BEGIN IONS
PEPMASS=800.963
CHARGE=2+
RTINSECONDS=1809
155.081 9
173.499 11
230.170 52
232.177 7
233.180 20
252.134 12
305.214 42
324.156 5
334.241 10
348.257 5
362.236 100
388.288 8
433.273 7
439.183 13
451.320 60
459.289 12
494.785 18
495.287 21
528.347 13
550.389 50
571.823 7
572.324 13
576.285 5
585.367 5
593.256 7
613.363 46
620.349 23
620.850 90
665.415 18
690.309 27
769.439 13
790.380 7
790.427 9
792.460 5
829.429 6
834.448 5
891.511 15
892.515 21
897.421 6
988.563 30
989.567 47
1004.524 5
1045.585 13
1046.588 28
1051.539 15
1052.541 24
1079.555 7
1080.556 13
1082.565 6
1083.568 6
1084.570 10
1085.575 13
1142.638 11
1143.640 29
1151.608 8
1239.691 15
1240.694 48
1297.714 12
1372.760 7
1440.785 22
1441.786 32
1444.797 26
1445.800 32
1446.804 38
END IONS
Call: [TMTpro]-GPPGPPEDVK[TMTpro] [0.99]
Mods: a TMTpro tag on the N-terminus and a TMTpro tag on K10 | Theoretical neutral mass: 1599.9118 Da | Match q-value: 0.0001 | Order not fixed by the main ion series: P6-E7
Fragment matches: 252.134 int PPG | 305.214 tag ion | 324.156 int PPE | 334.241 a1 | 362.236 b1 | 439.183 int PPED | 451.320 y1 | 459.289 b2 | 494.785 y6(2+) | 495.287 y6(2+) isotope | 528.347 a3 | 550.389 y2 | 571.823 y8(2+) | 585.367 a4 | 593.256 int PGPPED | 613.363 b4 | 620.349 y9(2+) | 665.415 y3 | 891.511 y5 | 988.563 y6 | 1045.585 y7 | 1051.539 b8 | 1142.638 y8 | 1239.691 y9

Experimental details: In terms of species, the sample is from Rattus norvegicus. Sample details: material: whole brain. The digesting enzyme was trypsin. Fragmentation was carried out by HCD, with Orbitrap Fusion as the instrument.